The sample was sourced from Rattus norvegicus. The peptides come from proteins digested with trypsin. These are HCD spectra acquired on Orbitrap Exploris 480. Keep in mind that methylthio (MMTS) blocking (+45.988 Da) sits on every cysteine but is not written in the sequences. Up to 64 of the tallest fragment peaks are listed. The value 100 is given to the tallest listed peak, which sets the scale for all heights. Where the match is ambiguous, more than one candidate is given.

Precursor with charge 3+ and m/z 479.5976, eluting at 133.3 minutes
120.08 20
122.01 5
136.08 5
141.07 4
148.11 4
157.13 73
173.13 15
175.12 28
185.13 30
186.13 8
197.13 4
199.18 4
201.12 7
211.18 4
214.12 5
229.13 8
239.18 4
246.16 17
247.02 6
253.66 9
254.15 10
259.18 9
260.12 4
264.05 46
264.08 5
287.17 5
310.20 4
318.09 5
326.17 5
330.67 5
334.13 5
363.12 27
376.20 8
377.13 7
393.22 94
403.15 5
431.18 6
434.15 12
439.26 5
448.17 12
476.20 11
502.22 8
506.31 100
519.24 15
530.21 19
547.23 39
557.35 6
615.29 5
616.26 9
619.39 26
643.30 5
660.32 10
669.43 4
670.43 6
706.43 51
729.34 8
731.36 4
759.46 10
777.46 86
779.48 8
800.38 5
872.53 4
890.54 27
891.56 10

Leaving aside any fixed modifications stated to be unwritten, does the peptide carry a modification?
No.

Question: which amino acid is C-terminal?
Arginine (R).

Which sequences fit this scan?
{"ALCNVIASLIFAR": 0.99}

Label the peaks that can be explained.
y(1) +R (175.12), y(2) +A (246.16), y(3) +F (393.22), y(4) +I (506.31), y(4)^2+ (253.66), y(5) +L (619.39), y(5)^2+ (310.20), y(6) +S (706.43), y(7) +A (777.46), y(8) +I (890.54), b(2) +AL (185.13), b(3) +C (334.13), b(4) +N (448.17), b(5) +V (547.23), b(6) +I (660.32), b(7) +A (731.36), y(2)-NH3 (229.13), y(3)-NH3 (376.20), y(7)-H2O (759.46), y(8)-H2O (872.53), b(5)-NH3 (530.21), b(6)-NH3 (643.30), b(8)-H2O (800.38), a(2) (157.13), a(5) (519.24), int. SL-CO (173.13), int. SL (201.12), int. NV (214.12), int. CN (264.05), int. CNV (363.12), int. LCN (377.13), int. LCNV (476.20), imm F (120.08)

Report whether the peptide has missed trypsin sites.
It has none.

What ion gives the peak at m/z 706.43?
Peak at m/z 706.43, assigned y(6): the last 6 residues (SLIFAR), charge 1+.

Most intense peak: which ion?
The ion y(4) accounts for m/z 506.31: the last 4 residues (IFAR), charge 1+.